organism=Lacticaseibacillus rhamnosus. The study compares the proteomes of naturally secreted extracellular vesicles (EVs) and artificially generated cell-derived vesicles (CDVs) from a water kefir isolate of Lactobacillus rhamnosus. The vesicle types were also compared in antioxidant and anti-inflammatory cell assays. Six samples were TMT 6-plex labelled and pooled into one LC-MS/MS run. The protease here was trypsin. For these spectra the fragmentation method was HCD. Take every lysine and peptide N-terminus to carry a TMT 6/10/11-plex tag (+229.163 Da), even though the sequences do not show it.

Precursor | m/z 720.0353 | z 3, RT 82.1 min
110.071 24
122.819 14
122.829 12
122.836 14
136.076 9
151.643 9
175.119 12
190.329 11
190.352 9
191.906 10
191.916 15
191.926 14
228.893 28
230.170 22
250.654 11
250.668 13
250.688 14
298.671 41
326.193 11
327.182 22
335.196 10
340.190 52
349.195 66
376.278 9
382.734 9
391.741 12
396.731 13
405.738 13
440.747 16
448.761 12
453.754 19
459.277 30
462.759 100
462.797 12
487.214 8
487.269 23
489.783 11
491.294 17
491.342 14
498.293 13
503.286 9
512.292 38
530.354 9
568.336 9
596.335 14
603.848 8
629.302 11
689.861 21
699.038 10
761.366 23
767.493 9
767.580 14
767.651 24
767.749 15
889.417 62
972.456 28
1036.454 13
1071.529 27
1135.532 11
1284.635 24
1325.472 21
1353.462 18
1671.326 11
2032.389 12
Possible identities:
#1 ASAHTINVVM[+15.9949]PYYGYAR, 0.99
Modified residues: oxidation on M10
Formula: C95[13C]4H149N24[15N]O27S
Monoisotopic mass: 2157.0880 Da
Error: -1.8 ppm
Share of listed intensity explained: 53%
Bonds covered: 10 of 16
Protein match: Ribose-phosphate pyrophosphokinase (prs, A0A0D6U4Z4)
Position in protein: 86-102
Neutral mass: 2157.084 Da
Ion assignments: b7++ = 462.759, b5++ = 349.195, y7 = 889.417, b5-H2O++ = 340.190, b4++ = 298.671, b8++ = 512.292, b3 = 459.277, y8-CH4SO = 972.456, y9-CH4SO = 1071.529, y11-CH4SO = 1284.635, Imm-H = 110.071, whole tag = 230.170, b7-H2O++ = 453.754, b4 = 596.335, y8 = 1036.454, b6-H2O++ = 396.731, b6++ = 405.738, y1 = 175.119, y9 = 1135.532, y5 = 629.302, a4 = 568.336, Imm-Y = 136.076, b8-H2O++ = 503.286